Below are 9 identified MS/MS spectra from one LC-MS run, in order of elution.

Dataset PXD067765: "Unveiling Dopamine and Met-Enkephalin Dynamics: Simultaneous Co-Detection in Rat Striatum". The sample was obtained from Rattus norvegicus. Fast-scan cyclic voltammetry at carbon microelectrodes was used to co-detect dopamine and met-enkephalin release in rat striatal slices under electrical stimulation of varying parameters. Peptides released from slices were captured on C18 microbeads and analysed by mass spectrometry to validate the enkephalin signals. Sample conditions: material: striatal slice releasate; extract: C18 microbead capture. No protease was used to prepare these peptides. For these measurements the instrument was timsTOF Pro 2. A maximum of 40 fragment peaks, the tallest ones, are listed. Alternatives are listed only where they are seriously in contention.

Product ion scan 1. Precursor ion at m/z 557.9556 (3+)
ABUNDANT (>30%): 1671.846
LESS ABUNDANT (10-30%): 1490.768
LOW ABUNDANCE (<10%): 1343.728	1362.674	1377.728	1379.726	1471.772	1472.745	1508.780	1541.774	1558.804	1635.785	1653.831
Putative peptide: [Acetyl]-ASQKRPSQRHGSKY [good]
Backbone bonds with an ion: 5 of 13; Organism: Rattus norvegicus; Residues whose order the peaks leave open: K4-S12
Peak assignments: 1343.73 y11 | 1362.67 b12 | 1471.77 y12 | 1472.75 b13-H2O | 1490.77 b13 | 1541.77 y13-NH3 | 1558.80 y13 | 1671.85 p

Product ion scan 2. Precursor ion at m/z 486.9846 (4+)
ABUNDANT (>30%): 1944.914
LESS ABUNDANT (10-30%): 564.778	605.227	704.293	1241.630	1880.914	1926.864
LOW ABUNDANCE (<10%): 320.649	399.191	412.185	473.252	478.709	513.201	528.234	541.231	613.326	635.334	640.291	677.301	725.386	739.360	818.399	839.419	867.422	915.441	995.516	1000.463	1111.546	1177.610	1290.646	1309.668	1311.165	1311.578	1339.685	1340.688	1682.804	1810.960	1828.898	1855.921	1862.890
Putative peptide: M[Oxidation]RDGEVIKESKQEHKD [good]
Backbone bonds with an ion: 6 of 15; Organism: Rattus norvegicus; Residues whose order the peaks leave open: M1-E5, E9-Q12, H14-D16
Peak assignments: 399.19 y3 | 412.19 b4-CH4SO | 528.23 y4 | 541.23 b5-CH4SO | 564.78 y9²⁺ | 605.23 b5 | 640.29 b6-CH4SO | 704.29 b6 | 1000.46 y8 | 1241.63 y10 | 1340.69 y11 | 1944.91 p

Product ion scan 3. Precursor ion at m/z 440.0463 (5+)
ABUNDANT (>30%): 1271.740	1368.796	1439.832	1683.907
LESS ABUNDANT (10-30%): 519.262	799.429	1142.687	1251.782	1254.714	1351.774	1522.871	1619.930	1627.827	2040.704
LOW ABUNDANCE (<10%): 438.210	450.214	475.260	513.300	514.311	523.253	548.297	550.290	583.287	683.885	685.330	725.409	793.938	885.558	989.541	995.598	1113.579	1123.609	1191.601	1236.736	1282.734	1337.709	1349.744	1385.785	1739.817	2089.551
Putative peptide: SSKPLPM[Oxidation]APEEKNKKARLR [good]
Backbone bonds with an ion: 7 of 18; Organism: Rattus norvegicus; Residues whose order the peaks leave open: S1-L5, E11-K12, N13-R19
Peak assignments: 513.30 b5 | 583.29 b11-H2O²⁺ | 793.94 y13²⁺ | 885.56 y7 | 1142.69 y9 | 1254.71 y10-NH3 | 1271.74 y10 | 1351.77 y11-NH3 | 1368.80 y11 | 1439.83 y12 | 1522.87 y13-CH4SO | 1619.93 y14-CH4SO | 1683.91 y14

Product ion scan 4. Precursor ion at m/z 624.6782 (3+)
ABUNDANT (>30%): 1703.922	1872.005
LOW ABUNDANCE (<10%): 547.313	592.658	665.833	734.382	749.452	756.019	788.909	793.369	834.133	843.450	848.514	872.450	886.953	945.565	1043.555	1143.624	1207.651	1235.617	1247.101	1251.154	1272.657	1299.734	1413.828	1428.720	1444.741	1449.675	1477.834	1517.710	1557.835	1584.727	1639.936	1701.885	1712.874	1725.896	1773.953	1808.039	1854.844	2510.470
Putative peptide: PAPEKKM[Oxidation]EPVVFEKVK [good]
Backbone bonds with an ion: 6 of 15; Organism: Rattus norvegicus; Residues whose order the peaks leave open: P1-A2, P3-E4, K5-E8, V11-V15
Peak assignments: 749.45 y6 | 843.45 y14-H2O²⁺ | 848.51 y7 | 945.57 y8 | 1413.83 y12-CH4SO | 1477.83 y12 | 1639.94 y14-CH4SO | 1703.92 y14 | 1725.90 b15 | 1872.01 p

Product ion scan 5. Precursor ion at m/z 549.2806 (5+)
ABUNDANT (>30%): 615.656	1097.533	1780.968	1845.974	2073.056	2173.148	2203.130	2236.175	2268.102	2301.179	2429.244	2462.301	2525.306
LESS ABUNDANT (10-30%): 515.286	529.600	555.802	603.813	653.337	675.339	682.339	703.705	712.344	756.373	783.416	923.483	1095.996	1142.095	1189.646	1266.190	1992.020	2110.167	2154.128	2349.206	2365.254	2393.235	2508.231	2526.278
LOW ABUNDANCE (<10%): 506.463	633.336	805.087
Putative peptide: TDPQEVLDM[Oxidation]RNKIREQNRQDIK [good]
Backbone bonds with an ion: 5 of 21; Organism: Rattus norvegicus; Residues whose order the peaks leave open: T1-D2, E5-V6, L7-D8, M9-K22
Peak assignments: 615.66 y14³⁺ | 682.34 internal-PQEVLD | 756.37 y6-NH3 | 1142.10 y18-H2O²⁺ | 1780.97 y14-CH4SO | 2073.06 y16 | 2154.13 y17-H2O | 2301.18 y18 | 2365.25 y19-CH4SO | 2429.24 y19 | 2462.30 y20-CH4SO | 2508.23 y20-H2O | 2526.28 y20

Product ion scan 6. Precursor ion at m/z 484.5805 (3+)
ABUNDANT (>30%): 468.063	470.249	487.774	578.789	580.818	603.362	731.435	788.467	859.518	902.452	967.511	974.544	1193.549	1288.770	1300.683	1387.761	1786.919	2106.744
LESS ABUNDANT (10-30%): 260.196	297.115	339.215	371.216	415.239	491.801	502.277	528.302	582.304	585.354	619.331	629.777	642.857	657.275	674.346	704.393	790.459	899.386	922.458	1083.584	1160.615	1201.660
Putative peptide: SGM[Oxidation]SVDAGKTIELK [good]
Backbone bonds with an ion: 7 of 13; Organism: Rattus norvegicus; Residues whose order the peaks leave open: S1-M3, S4-V5, T10-E12, L13-K14
Peak assignments: 260.20 y2 | 371.22 y3-H2O | 487.77 y9²⁺ | 528.30 y10-H2O²⁺ | 580.82 y11²⁺ | 585.35 y5-H2O | 603.36 y5 | 657.28 b8-CH4SO | 674.35 y13-NH3²⁺ | 731.44 y6 | 788.47 y7 | 859.52 y8 | 974.54 y9 | 1160.62 y11 | 1300.68 y13-CH4SO

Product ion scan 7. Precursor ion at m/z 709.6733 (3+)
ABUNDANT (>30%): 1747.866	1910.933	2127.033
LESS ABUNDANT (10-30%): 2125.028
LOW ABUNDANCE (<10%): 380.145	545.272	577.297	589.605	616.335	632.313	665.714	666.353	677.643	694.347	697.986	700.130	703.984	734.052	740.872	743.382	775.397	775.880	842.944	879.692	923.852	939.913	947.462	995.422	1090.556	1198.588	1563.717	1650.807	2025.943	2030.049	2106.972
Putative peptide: TDYPTAM[Oxidation]TPTSPRRYSPVA [good]
Backbone bonds with an ion: 6 of 18; Organism: Rattus norvegicus; Residues whose order the peaks leave open: A6-M7, T8-A19
Peak assignments: 380.15 b3 | 666.35 y12²⁺ | 703.98 p-NH3³⁺ | 743.38 y14-CH4SO²⁺ | 775.40 y14²⁺ | 947.46 y17-NH3²⁺ | 1650.81 y15 | 1747.87 y16 | 1910.93 y17 | 2025.94 y18

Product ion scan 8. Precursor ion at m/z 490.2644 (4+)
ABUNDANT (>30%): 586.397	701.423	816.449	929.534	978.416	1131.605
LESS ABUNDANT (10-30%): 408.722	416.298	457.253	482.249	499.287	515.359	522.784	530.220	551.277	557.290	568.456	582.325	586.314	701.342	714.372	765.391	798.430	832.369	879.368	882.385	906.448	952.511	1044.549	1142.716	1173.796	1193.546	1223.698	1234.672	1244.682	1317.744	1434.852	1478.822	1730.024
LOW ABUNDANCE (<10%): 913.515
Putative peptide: SQLKEQISDIDDAVRKL [firm]
Backbone bonds with an ion: 9 of 16; Organism: Rattus norvegicus; Residues whose order the peaks leave open: S1-E5, I7-S8, R15-L17
Peak assignments: 416.30 y3 | 499.29 internal-QLKE | 515.36 y4 | 522.78 y9²⁺ | 557.29 y10-H2O²⁺ | 586.31 b5 | 586.40 y5 | 701.42 y6 | 714.37 b6 | 798.43 y7-H2O | 816.45 y7 | 929.53 y8 | 1044.55 y9 | 1244.68 y11

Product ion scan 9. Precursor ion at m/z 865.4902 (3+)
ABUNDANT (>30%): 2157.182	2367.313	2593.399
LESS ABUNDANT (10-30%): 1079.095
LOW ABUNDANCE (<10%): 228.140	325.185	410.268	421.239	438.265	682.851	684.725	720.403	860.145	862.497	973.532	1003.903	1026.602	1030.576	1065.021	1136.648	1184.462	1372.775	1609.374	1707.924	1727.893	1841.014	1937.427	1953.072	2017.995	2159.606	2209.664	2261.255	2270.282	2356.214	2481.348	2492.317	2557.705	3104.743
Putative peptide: LNPLPNPSYLLPPRILSSTTSKVS [good]
Backbone bonds with an ion: 7 of 23; Organism: Rattus norvegicus; Residues whose order the peaks leave open: P7-L11, P12-S24
Peak assignments: 228.14 b2 | 325.19 b3 | 410.27 a4 | 421.24 b4-NH3 | 438.27 b4 | 973.53 y18²⁺ | 1030.58 y19²⁺ | 1079.10 y20²⁺ | 1372.78 y13 | 2157.18 y20 | 2270.28 y21 | 2367.31 y22 | 2481.35 y23